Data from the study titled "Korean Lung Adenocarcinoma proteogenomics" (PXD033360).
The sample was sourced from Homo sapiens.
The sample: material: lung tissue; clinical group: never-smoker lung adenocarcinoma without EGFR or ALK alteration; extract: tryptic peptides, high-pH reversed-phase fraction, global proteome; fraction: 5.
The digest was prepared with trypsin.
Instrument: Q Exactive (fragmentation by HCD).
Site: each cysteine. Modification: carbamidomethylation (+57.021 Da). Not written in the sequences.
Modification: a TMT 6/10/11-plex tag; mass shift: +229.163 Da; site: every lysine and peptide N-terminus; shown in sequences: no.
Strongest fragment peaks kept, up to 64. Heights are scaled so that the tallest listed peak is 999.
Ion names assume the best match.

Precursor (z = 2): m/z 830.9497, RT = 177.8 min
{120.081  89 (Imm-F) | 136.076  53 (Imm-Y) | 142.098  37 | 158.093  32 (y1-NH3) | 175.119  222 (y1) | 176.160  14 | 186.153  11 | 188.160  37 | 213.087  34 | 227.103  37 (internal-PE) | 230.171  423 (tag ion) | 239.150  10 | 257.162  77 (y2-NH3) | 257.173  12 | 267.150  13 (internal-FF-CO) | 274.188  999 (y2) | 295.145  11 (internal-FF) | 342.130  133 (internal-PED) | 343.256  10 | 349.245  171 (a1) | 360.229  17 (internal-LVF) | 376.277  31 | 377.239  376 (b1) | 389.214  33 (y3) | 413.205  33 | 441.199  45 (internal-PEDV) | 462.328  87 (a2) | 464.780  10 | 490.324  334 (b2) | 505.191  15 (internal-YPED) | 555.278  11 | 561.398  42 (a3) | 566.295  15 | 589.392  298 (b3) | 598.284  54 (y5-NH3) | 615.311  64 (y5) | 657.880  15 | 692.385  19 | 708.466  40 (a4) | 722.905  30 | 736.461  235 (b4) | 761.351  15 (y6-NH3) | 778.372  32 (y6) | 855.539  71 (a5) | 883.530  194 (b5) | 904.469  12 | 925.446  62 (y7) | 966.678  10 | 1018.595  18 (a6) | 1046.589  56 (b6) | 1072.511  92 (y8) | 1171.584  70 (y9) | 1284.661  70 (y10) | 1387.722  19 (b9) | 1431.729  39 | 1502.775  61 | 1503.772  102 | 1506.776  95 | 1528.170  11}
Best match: FLVFFYPEDVR - almost certain, 99%
Modified residues: only the fixed ones
Elemental formula: C80[13C]4H118N15[15N]O19
Calculated mass: 1659.8864 Da
Mass error: -0.9 ppm
Cleavages seen: 9 of 10
Organism: Homo sapiens
Measured neutral mass: 1659.885 Da
Order not shown by the fragments: P7-E8